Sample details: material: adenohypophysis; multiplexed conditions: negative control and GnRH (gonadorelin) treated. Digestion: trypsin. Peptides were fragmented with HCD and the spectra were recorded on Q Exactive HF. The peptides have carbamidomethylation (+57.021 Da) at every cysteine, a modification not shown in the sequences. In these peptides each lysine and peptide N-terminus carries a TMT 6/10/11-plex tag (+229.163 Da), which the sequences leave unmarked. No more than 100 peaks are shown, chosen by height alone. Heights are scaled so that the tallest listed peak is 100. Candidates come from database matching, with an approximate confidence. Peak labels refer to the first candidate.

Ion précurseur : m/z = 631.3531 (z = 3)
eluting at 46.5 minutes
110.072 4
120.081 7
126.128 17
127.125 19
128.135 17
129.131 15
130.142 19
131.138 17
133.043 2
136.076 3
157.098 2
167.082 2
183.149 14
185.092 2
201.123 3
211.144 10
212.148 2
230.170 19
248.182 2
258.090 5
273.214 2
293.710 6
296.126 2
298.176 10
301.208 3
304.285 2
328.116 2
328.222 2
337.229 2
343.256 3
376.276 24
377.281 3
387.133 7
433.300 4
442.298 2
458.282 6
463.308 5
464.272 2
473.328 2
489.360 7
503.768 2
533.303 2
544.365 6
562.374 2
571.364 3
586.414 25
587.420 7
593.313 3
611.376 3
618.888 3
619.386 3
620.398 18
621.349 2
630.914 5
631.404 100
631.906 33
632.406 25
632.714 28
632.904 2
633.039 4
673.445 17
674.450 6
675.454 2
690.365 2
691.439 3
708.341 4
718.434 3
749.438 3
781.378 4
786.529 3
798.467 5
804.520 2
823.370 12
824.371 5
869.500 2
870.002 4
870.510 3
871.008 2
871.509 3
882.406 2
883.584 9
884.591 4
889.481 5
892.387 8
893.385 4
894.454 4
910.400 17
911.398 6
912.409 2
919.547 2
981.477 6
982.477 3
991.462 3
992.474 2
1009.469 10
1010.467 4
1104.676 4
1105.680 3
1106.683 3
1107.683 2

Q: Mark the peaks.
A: 376.276 y1 | 489.360 y2 | 586.414 y3 | 293.710 y3++ | 673.445 y4 | 337.229 y4++ | 786.529 y5 | 883.584 y6 | 442.298 y6++ | 464.272 b2 | 593.313 b3 | 708.341 b4 | 823.370 b5 | 910.400 b6 | 1009.469 b7 | 328.222 y4-H2O++ | 892.387 b6-H2O | 991.462 b7-H2O | 882.406 a6 | 981.477 a7 | 298.176 internal-PLS | 120.081 imm. F | 230.170 cleaved tag | 126.128 reporter ion | 127.125 reporter ion | 128.135 reporter ion | 129.131 reporter ion | 130.142 reporter ion | 131.138 reporter ion | 377.281 y1 M+1 | 587.420 y3 M+1 | 674.450 y4 M+1 | 675.454 y4 M+2 | 824.371 b5 M+1 | 884.591 y6 M+1 | 893.385 b6-H2O M+1 | 911.398 b6 M+1 | 912.409 b6 M+2 | 982.477 a7 M+1 | 992.474 b7-H2O M+1 | 1010.467 b7 M+1

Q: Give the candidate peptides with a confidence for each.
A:
1. SFEDDSVPLSPLK, high, 99%

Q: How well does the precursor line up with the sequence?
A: The calculated m/z equals 631.3521; accordingly, the error equals +1.6 ppm.

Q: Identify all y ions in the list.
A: y1, y2, y3, y4, y5 and y6.

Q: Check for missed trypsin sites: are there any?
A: None present.

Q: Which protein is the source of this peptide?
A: Gamma-adducin (Add3, Q62847), residues 414 to 426.